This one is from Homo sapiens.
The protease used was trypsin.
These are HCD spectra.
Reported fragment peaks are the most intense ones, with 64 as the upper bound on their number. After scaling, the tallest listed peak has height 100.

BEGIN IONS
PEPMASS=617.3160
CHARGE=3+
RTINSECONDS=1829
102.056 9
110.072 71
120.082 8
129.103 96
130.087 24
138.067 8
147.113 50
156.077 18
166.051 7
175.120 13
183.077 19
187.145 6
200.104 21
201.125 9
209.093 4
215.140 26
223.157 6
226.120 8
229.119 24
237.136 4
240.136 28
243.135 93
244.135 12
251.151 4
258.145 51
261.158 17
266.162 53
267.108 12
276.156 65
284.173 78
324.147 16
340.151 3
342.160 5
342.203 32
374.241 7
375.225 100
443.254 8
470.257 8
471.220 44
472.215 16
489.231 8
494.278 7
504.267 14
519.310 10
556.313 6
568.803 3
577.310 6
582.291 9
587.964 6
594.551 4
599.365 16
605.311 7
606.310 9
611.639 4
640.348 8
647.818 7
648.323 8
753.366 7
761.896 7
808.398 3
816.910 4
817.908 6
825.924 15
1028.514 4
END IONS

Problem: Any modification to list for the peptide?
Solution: Nope.

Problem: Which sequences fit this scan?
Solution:
1. AQEKVHEMEKEHLNK (almost certain, 99%)

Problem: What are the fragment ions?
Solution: 129.103 = y1-H2O, 110.072 = immonium H, 147.113 = y1, 130.087 = y1-NH3, 200.104 = b2, 183.077 = b2-NH3, 261.158 = y2, 825.924 = y13 2+, 244.135 = y2-NH3, 102.056 = immonium E, 640.348 = y5, 648.323 = y10 2+ isotope, 374.241 = y3, 647.818 = y10 2+, 494.278 = y4-NH3, 556.313 = b5, 611.639 = parent-NH3 3+, 816.910 = y13-H2O 2+, 1028.514 = y8

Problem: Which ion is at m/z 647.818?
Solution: m/z 647.818 is identified as y10 2+, representing the last 10 residues (HEMEKEHLNK), charge 2+.

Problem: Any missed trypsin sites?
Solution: 2; cleavage was missed after K4 and K10.

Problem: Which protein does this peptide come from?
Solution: Kinesin-1 heavy chain (KIF5B, P33176), residues 676 to 690.

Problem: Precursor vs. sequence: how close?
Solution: Theory gives m/z 617.3124; the error is then +5.9 ppm.